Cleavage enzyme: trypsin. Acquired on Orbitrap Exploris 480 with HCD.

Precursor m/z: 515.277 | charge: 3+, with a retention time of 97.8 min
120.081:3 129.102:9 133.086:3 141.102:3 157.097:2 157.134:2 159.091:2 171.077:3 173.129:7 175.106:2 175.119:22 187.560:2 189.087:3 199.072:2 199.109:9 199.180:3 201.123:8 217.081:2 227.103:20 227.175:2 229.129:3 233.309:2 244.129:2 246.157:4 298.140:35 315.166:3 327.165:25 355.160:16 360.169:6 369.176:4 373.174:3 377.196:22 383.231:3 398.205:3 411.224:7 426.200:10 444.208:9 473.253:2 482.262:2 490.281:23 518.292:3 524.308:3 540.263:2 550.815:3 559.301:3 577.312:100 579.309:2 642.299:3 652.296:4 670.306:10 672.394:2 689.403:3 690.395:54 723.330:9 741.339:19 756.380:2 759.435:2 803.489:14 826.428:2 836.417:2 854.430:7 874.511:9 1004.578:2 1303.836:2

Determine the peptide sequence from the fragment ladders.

Precursor: m/z 515.277; charge: 3+; neutral mass: 1542.809 Da.

y ions in order from the C-terminus, measured from water plus a proton (19.018):
y1 175.119: +156.101 = R
y2 246.157: +71.038 = A
y3 377.196: +131.039 = M
y4 490.281: +113.085 = L/I
y5 577.312: +87.031 = S
y6 690.395: +113.083 = L/I
y7 803.489: +113.094 = L/I
y8 874.511: +71.022 = A
Gap from the last y ion to MH+: 669.31 = a gap of unknown composition

With a proton (1.007) as the starting point, the b ladder from the N-terminus reads:
b2 217.081: +216.074 = a gap that could be C + L/I, or D + T, or E + S
b? 373.174: +156.093 = a gap that could be R, or G + V
b? 444.208: +71.034 = A
b? 670.306: +226.098 = a gap that could be E + P
b? 741.339: +71.033 = A
b? 854.430: +113.091 = L/I

Reading, N- to C-terminus: [gap 216.074][gap 156.093]A[gap 226.098]ALLSLMAR (unresolved stretches are given as masses). I and L are not distinguished.

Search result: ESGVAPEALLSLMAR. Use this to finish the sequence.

216.074 Da is ES, whose residues add up to 216.075.
156.093 Da is GV, whose residues add up to 156.090.
226.098 Da is PE, whose residues add up to 226.095.
The peptide's calculated mass is 1542.808 Da.

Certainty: firm, 98%
Annotation:
m/z 175.119: y1
m/z 246.157: y2
m/z 377.196: y3
m/z 490.281: y4
m/z 577.312: y5
m/z 690.395: y6
m/z 803.489: y7
m/z 874.511: y8
m/z 550.815: y10^2
m/z 217.081: b2
m/z 373.174: b4
m/z 444.208: b5
m/z 670.306: b7
m/z 741.339: b8
m/z 854.430: b9
m/z 229.129: y2-NH3
m/z 360.169: y3-NH3
m/z 473.253: y4-NH3
m/z 559.301: y5-H2O
m/z 672.394: y6-H2O
m/z 199.072: b2-H2O
m/z 355.160: b4-H2O
m/z 426.200: b5-H2O
m/z 652.296: b7-H2O
m/z 723.330: b8-H2O
m/z 836.417: b9-H2O
m/z 189.087: a2
m/z 826.428: a9
m/z 129.102: int. GV-CO
m/z 157.097: int. GV
m/z 173.129: int. LS-CO
m/z 199.109: int. PE-CO
m/z 199.180: int. LL-CO
m/z 201.123: int. LS
m/z 227.103: int. PE
m/z 227.175: int. LL
m/z 244.129: int. SGV
m/z 298.140: int. APE
m/z 315.166: int. SGVA
m/z 369.176: int. APEA
m/z 411.224: int. PEAL
m/z 524.308: int. PEALL